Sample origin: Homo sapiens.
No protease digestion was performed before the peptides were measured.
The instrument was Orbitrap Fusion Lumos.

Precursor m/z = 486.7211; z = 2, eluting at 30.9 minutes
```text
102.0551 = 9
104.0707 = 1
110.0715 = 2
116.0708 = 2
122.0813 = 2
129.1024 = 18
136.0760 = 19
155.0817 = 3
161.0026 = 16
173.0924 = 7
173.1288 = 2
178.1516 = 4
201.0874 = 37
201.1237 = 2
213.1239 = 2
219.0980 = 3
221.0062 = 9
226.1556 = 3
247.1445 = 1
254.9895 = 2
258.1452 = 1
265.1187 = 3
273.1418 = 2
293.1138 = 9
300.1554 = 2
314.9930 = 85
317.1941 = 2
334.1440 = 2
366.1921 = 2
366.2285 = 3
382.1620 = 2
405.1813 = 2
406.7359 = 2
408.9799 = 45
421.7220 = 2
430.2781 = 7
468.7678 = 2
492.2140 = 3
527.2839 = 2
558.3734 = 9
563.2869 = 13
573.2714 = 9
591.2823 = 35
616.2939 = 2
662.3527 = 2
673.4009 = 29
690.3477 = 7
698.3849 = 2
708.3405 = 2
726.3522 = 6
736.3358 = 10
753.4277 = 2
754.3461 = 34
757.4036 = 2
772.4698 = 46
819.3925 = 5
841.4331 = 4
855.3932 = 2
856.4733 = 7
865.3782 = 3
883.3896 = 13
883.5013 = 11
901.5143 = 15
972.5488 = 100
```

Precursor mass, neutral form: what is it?
971.428 Da; that is (m/z − 1.00728) times 2.

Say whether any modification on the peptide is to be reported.
Yes. Reportable: oxidation on M3.

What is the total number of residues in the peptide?
8 residues.

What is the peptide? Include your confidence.
KEM(+15.99)SVYEA, 0.99

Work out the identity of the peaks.
ion	m/z
y2+	219.10
y3+	382.16
b2+	258.15
b3+	405.18
b4+	492.21
b5+	591.28
b6+	754.35
b7+	883.39
y2-H2O+	201.09
b5-CH4SO+	527.28
b5-H2O+	573.27
b6-CH4SO+	690.35
b6-H2O+	736.34
b7-CH4SO+	819.39
b7-H2O+	865.38
a5+	563.29
a6+	726.35
a7+	855.39
int. M(+15.99)SV	334.14
imm. E	102.06
imm. Y	136.08
Probably co-isolated: AEVDKLRAA/2 at m/z 486.78, with b3+ 300.16, y3+ 317.19, y4+ 430.28, y5+ 558.37, y6+ 673.40, y7+ 772.47, b8+ 883.50, y8+ 901.51